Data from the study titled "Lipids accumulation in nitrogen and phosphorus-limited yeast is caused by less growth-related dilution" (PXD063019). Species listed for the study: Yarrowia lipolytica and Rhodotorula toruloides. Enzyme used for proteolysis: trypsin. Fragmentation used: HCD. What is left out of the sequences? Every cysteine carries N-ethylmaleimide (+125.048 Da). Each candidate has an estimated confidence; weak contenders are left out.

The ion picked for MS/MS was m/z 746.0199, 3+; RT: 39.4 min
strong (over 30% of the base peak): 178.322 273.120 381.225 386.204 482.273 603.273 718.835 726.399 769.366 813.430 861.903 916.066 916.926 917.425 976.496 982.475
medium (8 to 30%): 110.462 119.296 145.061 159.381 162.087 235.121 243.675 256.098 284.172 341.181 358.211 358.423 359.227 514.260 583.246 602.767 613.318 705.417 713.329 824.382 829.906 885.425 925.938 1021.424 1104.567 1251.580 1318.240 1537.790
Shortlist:
1. SGQIQGQTGQM(ox)QYSLMTPHK [99%]
PTMs: oxidation on M11; Chemical formula: C93H150N28O32S2; Theoretical neutral mass: 2235.0412 Da; Precursor error: -1.5 ppm; Intensity explained: 67%; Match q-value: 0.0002; Order not fixed by the main ion series: S1-G2, G6-Q7, G9-Q10, M11-Q12, H19-K20
Assigned peaks: b2 145.061, internal PH 235.121, b3 273.120, y2 284.172, a4 358.211, y3 381.225, b4 386.204, y4 482.273, b5 514.260, y5 613.318, y12 2+ 718.835, y6 726.399, y13 2+ 769.366, y7 813.430, y14-H2O 2+ 824.382, y15-CH4SO 2+ 829.906, y15 2+ 861.903, y16-H2O 2+ 916.926, y16-NH3 2+ 917.425, y16 2+ 925.938, y8 976.496, y17 2+ 982.475, y10 1251.580